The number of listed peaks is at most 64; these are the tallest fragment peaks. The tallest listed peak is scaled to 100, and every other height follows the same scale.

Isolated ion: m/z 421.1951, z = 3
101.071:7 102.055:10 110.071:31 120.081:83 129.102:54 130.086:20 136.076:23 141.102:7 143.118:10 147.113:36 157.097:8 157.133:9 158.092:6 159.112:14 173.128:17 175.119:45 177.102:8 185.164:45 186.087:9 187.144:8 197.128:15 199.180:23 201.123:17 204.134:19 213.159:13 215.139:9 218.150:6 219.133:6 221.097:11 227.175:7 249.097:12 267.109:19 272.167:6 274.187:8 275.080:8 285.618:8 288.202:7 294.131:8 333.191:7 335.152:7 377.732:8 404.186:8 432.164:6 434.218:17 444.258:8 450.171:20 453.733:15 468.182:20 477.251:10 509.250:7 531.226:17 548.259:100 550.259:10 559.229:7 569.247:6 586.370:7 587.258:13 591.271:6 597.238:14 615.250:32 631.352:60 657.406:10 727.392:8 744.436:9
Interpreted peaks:
  102.055 a1
  110.071 immonium H
  120.081 immonium F
  158.092 y1-NH3
  175.119 y1
  249.097 b2-H2O
  267.109 b2
  274.187 y2
  275.080 internal NC(cam)
  434.218 y3
  450.171 b4-H2O
  468.182 b4
  548.259 y4
  587.258 a5
  597.238 b5-H2O
  615.250 b5
Suggested sequence: EHSNFVNC(cam)VR
ID confidence: 0.99
Also possible: -
Molecular formula: C52H80N18O17S
Monoisotopic mass: 1260.5670 Da
Error: -2.8 ppm
Matched intensity: 40%
Backbone bonds with an ion: 7 of 9
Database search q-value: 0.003
Observed mass: 1260.563 Da

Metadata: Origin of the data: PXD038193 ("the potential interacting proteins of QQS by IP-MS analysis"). This one is from Arabidopsis thaliana. Conditions of this sample: material: anthers; time: flower stage 12-15; genotype: QQS overexpression (35S:QQS-Flag); extract: anti-FLAG immunoprecipitation. Enzyme used for proteolysis: trypsin. Acquired on LTQ with HCD.